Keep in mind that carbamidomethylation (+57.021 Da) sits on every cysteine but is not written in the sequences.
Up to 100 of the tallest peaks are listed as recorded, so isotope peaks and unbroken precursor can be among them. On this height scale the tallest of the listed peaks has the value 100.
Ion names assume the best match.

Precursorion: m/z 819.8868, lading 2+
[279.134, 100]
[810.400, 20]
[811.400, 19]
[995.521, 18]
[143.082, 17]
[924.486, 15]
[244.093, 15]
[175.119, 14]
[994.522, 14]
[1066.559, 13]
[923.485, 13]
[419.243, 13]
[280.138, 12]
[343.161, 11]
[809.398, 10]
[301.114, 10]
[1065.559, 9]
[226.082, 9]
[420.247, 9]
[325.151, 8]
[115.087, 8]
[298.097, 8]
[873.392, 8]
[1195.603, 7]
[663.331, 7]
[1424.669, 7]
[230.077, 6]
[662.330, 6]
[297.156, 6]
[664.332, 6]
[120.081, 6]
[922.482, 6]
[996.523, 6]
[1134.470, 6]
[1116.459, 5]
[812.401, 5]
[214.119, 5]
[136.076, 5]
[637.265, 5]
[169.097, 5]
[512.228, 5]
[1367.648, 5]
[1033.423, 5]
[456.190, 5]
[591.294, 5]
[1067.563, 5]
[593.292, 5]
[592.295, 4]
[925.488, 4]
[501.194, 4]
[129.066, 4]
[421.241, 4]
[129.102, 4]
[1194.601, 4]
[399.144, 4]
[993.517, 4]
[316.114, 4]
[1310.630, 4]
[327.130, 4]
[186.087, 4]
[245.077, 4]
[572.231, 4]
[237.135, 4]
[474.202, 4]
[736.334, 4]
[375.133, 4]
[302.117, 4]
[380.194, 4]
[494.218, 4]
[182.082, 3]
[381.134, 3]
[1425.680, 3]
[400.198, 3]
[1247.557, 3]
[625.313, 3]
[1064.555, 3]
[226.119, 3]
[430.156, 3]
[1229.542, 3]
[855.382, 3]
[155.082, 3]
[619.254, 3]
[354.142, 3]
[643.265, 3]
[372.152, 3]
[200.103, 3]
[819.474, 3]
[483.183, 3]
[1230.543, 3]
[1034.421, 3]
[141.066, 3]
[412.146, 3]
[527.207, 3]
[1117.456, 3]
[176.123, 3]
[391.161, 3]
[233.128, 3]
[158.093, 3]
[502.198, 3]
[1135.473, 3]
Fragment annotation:
182.082 → y1 +Y
279.134 → y2 +P
244.093 → b2 +EN
343.161 → b3 +V
474.202 → b4 +M
637.265 → b5 +Y
736.334 → b6 +V
873.392 → b7 +H
1033.423 → b8 +C
1134.470 → b9 +T
1247.557 → b10 +L
226.082 → b2-H2O
325.151 → b3-H2O
456.190 → b4-H2O
619.254 → b5-H2O
855.382 → b7-H2O
1116.459 → b9-H2O
1229.542 → b10-H2O
381.134 → internal-HCT-H2O
399.144 → internal-HCT
400.198 → internal-YVH
512.228 → internal-HCTL
136.076 → imm. Y
280.138 → y2 iso1
1034.421 → b8 iso1
1117.456 → b9-H2O iso1
1135.473 → b9 iso1
1230.543 → b10-H2O iso1
Possible peptides:
1. ENVMYVHCTLLPY (prob. 99%)
Modifications: only the fixed ones | Elemental formula: C74H111N17O21S2 | Mass error: +0.5 ppm | Intensity explained: 36% | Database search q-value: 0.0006 | From protein: CTP synthase (pyrG, P65923) | Protein's organism: Staphylococcus aureus | Measured neutral mass: 1637.759 Da | Residues whose order the peaks leave open: E1-N2

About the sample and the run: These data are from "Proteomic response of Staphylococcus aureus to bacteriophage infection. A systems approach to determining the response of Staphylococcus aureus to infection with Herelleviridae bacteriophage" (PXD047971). organism=Staphylococcus aureus. The study asks how a phage-resistant clinical Staphylococcus aureus strain of sequence type 239 responds to infection with a Herelleviridae phage. Exponential cultures were either infected with phage vB_SauM-515A1 at MOI 10 or left uninfected for 30 min, in three biological replicates, and analysed by proteomics alongside transcriptomics. Enzyme: trypsin. Measured on Q Exactive HF.